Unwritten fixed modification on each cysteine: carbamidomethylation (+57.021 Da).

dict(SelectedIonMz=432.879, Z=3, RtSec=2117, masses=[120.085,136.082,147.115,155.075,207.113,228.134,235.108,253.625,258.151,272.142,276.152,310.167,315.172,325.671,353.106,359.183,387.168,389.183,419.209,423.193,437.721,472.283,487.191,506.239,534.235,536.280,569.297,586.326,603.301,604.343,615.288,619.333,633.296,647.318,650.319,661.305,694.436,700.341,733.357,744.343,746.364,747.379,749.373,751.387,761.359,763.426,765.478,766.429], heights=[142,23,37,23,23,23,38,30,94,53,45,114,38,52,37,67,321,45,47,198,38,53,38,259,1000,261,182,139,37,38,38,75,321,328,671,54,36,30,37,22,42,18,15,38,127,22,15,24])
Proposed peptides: {"DRDFLNLM[Oxidation]EK": 0.99}
Formula: C55H89N15O19S | Share of listed intensity explained: 74% | Backbone bonds with an ion: 8 of 9 | Precursor neutral mass: 1295.615 Da | Residues the ladder does not order: D1-R2
Fragment matches: 147.115 = y1, 276.152 = y2, 423.193 = y3, 536.280 = y4, 650.319 = y5, 272.142 = b2, 387.168 = b3, 534.235 = b4, 647.318 = b5, 761.359 = b6, 437.721 = b7²⁺, 472.283 = y4-CH4SO, 586.326 = y5-CH4SO, 633.296 = y5-NH3, 746.364 = y6-NH3, 744.343 = b6-NH3, 506.239 = a4, 228.134 = internal LN, 419.209 = internal RDF

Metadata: Protease: trypsin.